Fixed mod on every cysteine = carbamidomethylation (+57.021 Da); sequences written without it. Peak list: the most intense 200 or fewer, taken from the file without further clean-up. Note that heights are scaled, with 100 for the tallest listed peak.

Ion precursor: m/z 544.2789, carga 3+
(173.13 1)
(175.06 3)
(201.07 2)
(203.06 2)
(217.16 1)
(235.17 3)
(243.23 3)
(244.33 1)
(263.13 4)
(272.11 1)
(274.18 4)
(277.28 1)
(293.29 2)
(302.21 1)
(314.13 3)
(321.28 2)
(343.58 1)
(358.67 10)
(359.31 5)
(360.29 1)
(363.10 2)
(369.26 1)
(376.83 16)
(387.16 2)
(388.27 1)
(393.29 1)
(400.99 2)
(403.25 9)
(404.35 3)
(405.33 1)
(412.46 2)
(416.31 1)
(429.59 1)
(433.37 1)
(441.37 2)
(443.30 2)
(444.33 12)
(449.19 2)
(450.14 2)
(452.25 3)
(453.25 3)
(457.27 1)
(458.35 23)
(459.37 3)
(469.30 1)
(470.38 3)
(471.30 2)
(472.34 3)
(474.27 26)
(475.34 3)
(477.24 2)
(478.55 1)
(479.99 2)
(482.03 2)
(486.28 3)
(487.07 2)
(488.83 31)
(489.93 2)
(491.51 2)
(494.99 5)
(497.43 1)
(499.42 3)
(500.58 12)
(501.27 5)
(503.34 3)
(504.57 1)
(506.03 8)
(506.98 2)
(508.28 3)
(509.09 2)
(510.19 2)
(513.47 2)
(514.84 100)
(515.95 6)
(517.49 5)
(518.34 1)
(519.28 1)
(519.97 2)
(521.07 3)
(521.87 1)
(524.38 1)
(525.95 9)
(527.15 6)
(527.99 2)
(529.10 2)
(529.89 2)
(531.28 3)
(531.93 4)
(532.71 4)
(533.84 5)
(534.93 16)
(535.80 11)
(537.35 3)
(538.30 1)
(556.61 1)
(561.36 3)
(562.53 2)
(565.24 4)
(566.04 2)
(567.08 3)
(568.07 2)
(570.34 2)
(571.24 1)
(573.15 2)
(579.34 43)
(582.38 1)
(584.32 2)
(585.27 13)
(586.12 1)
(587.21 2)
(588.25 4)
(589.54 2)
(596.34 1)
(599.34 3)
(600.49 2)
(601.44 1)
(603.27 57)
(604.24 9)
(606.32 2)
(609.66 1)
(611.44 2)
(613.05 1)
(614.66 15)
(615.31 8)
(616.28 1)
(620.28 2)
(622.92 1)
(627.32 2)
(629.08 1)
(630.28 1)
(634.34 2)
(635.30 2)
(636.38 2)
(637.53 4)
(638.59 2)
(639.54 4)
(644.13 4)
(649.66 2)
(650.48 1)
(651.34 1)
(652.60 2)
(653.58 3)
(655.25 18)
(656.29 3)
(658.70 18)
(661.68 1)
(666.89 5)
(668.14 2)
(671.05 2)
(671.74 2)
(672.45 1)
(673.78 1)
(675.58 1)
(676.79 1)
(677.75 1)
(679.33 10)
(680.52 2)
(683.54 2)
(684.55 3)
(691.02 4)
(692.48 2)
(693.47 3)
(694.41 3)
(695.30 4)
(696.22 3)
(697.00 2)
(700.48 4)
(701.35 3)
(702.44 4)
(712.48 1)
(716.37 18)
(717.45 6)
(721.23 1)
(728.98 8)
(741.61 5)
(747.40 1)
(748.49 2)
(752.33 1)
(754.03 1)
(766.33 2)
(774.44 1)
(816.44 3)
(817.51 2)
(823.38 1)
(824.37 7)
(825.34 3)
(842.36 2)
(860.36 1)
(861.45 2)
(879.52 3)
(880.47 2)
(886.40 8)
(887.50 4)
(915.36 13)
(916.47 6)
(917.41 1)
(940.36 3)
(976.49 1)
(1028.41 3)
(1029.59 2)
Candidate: LHQEFPYLEAEVR (0.99)
Cleavages seen: 9 of 12 | Order not fixed by the main ion series: L1-E4
Fragment annotation:
- 514.84: b8++
- 603.27: y5+
- 579.34: b9++
- 488.83: y8++
- 474.27: y4+
- 458.35: b7++
- 716.37: y6+
- 655.25: b5+
- 376.83: b6++
- 614.66: b10++
- 585.27: y5-H2O+
- 915.36: b7+
- 679.33: b11++
- 358.67: y6++
- 604.24: y5+ iso1
- 403.25: y3+
- 728.98: b12++
- 717.45: y6+ iso1
- 916.47: b7+ iso1
- 274.18: y2+
- 508.28: b4+
- 879.52: y7+
- 1028.41: b8+
- 656.29: b5+ iso1
- 475.34: y4+ iso1
- 404.35: y3+ iso1
- 175.06: y1+
- 880.47: y7+ iso1
- 1029.59: b8+ iso1
- 586.12: y5-H2O+ iso1

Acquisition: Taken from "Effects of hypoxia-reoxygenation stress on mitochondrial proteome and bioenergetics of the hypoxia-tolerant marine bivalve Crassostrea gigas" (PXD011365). The sample was prepared from Magallana gigas. Digestion of the proteins employed trypsin. Low-resolution MS/MS; allow 0.5 m/z on fragment masses.